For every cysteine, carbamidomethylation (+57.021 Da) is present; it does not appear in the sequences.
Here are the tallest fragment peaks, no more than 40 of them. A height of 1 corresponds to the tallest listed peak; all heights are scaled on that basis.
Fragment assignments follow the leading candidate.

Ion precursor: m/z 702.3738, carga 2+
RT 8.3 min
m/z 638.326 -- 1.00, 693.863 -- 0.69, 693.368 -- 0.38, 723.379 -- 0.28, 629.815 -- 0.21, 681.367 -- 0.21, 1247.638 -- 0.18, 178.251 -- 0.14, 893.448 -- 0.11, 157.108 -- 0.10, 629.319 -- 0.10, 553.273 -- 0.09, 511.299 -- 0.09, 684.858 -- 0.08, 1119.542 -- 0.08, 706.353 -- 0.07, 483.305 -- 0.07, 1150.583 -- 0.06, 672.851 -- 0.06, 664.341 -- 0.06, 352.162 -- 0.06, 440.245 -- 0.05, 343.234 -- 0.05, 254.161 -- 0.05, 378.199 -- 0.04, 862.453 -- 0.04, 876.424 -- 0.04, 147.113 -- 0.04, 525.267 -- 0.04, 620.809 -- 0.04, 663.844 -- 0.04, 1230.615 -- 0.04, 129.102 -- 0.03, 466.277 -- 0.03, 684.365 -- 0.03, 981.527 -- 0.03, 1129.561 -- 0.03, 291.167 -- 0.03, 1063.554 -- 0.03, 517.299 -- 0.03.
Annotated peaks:
147.113 → y1 +K
291.167 → y3 +GS
378.199 → y4 +S
525.267 → y5 +F
681.367 → y6 +R
893.448 → y8 +PD
1063.554 → y10 +GI
1150.583 → y11 +S
1247.638 → y12 +P
254.161 → b2 +RP
511.299 → b5 +SGI
723.379 → b7 +PD
440.245 → b8++ +R
629.319 → b12++
129.102 → y1-H2O
664.341 → y6-NH3
876.424 → y8-NH3
1230.615 → y12-NH3
706.353 → b7-NH3
862.453 → b8-NH3
620.809 → b12-NH3++
483.305 → a5
693.368 → precursor-H2O++
693.863 → precursor-NH3++
ID: RPSGIPDRFSGSK, probability 0.99
PTMs: none; Intensity explained: 57%; Protein match: Immunoglobulin lambda variable 1-51 (IGLV1-51, P01701); Order not fixed by the main ion series: G4-I5, P6-D7, G11-S12

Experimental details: Source species: Homo sapiens. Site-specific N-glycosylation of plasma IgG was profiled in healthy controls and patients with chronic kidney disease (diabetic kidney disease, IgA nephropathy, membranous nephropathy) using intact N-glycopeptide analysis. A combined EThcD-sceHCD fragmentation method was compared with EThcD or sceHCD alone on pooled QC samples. The proteins had been digested by trypsin. MS/MS on Orbitrap Fusion Lumos, fragmentation by HCD.